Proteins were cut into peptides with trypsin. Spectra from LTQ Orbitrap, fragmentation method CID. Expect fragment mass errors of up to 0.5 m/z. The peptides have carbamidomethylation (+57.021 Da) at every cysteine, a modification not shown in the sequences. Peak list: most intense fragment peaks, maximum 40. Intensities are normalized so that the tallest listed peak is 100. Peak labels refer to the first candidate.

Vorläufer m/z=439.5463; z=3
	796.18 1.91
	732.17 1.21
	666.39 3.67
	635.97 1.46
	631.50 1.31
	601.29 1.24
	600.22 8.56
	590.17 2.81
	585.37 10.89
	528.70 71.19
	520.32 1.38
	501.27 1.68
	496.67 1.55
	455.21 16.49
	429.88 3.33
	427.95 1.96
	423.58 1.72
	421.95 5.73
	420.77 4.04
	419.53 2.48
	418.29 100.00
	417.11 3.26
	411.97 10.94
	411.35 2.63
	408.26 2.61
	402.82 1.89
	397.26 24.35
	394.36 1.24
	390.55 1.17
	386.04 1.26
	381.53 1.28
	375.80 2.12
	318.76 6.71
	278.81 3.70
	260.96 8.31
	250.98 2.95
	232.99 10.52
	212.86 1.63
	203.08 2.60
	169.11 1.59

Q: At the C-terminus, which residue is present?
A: The residue is lysine (K).

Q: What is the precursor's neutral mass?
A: The value is 1315.617 Da, the product of (m/z − 1.00728) and 3.

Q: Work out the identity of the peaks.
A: 421.95 (y3 +M(ox)KK); 318.76 (y5²⁺ +DV); 411.97 (y7²⁺ +GE); 455.21 (y8²⁺ +S); 528.70 (y9²⁺ +F); 585.37 (y10²⁺ +L); 260.96 (b2 +M(ox)L); 408.26 (b3 +F); 232.99 (a2)

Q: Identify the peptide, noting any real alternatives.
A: M(ox)LFSGEDVM(ox)KK
Assignment confidence: 0.99
Could also be: none found

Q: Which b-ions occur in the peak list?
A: b2 and b3.

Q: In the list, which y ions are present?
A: y3, y5, y7, y8, y9 and y10.

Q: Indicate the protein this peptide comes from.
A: ATPase subunit of ABC transporter with duplicated ATPase domains (C8U37_1239, A0A2T5IBQ4), residues 427 to 437.

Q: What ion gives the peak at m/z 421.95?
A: The peak at m/z 421.95 belongs to y3, i.e. the last 3 residues (MKK), charge 1+.